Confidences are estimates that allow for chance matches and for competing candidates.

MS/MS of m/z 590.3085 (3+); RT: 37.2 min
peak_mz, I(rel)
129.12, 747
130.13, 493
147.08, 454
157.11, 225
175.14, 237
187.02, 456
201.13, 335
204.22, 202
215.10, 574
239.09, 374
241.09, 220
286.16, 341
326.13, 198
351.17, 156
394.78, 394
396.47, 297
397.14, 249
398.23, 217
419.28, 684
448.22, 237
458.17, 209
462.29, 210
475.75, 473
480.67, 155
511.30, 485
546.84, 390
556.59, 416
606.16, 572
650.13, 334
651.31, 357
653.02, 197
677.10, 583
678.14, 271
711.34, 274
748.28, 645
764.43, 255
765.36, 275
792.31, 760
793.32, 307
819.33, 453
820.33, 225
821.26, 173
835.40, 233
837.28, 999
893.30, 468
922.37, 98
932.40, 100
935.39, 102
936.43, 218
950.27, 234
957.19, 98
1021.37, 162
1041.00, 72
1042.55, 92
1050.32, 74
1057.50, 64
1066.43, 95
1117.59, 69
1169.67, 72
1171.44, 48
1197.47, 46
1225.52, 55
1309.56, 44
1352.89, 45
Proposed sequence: RPPTGEAQIAAASAAMAR - 0.90
Modified residues: none
Elemental formula: C73H125N25O24S
Calculated monoisotopic mass: 1767.9050 Da
Error: -0.8 ppm
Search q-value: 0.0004
Observed mass: 1767.904 Da
Stretches of unproven order: R1-P3, T4-Q8, S13-A14, A15-A17
Explained peaks:
129.12	a1
175.14	y1
351.17	b3
419.28	b8++
448.22	y4
458.17	y10-NH3++ or y10-H2O++
475.75	b9++
511.30	b10++
546.84	b11++
606.16	y6
677.10	y7
678.14	y7 isotope
748.28	y8
819.33	y9
820.33	y9 isotope
837.28	b8
932.40	y10
950.27	b9
1021.37	b10

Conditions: The origin of the sample is Xenopus laevis. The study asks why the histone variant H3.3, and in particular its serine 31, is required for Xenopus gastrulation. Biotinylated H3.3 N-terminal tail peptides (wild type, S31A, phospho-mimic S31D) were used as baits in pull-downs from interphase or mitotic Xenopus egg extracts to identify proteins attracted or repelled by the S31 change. Conditions of this sample: material: egg extract; extract: biotinylated H3.3 N-terminal tail peptide pull-down, streptavidin beads. Protease used: trypsin. The fragmentation method was HCD, and the measurements were made on Orbitrap Fusion. Fragment m/z values are accurate only to about 0.5.